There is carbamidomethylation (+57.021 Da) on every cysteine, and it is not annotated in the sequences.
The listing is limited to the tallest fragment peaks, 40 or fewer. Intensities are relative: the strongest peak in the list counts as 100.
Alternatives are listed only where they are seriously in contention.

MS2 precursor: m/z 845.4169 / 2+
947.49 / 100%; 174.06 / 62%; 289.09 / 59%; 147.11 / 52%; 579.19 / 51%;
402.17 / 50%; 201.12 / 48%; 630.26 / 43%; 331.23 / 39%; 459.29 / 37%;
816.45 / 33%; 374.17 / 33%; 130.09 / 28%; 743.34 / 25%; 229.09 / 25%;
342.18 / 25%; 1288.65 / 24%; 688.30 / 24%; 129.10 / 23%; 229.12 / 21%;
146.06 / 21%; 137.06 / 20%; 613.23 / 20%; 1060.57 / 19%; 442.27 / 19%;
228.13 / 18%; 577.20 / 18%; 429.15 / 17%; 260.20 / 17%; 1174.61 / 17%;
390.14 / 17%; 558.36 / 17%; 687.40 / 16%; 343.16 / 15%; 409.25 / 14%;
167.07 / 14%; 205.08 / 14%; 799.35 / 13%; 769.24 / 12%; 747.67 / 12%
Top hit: [Acetyl]-MDINNIMEEVQAIK (prob. 0.99)
Theoretical neutral mass: 1688.8113 Da
Cleavages seen: 13 of 13
Fragment annotation:
- y1-H2O, 129.10
- y1-NH3, 130.09
- a1, 146.06
- y1, 147.11
- b1, 174.06
- internal-DI-CO, 201.12
- internal-IN, 228.13
- internal-NN, 229.09
- internal-DI, 229.12
- y2, 260.20
- b2, 289.09
- y3, 331.23
- internal-INN, 342.18
- internal-DIN, 343.16
- a3, 374.17
- internal-MEE, 390.14
- b3, 402.17
- y4-NH3, 442.27
- y4, 459.29
- y5, 558.36
- b5-NH3, 613.23
- b5, 630.26
- y6, 687.40
- b6, 743.34
- y7, 816.45
- y8, 947.49
- y9, 1060.57
- y10, 1174.61
- y11, 1288.65

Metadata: Sampled organism(s): Plasmodium falciparum 3D7. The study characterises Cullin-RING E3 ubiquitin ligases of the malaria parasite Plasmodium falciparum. Enzymatic digestion was performed using trypsin. Measured on Q Exactive HF (HCD).